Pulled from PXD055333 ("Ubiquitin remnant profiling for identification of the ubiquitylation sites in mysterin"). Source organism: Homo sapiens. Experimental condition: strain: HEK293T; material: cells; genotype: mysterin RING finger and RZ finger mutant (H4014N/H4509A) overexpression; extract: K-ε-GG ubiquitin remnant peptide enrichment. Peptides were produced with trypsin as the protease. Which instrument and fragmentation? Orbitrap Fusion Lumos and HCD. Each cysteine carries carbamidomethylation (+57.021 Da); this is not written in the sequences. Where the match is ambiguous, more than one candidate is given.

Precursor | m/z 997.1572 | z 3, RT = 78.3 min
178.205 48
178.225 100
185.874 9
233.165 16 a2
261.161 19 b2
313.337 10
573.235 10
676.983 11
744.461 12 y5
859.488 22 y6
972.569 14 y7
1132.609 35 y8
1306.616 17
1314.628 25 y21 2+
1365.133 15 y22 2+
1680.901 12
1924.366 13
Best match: FLTPCYHPNVDTQGNICLDILK(+114.04)EK (confidence 0.90)
Modified residues: a diglycine remnant of ubiquitin on K22; Molecular formula: C131H205N35O41S2; Mass error: +0.8 ppm; Intensity explained: 41%; Bonds covered: 6 of 23; Source protein: Ubiquitin-conjugating enzyme E2 C (UBE2C, O00762); Taxon: Homo sapiens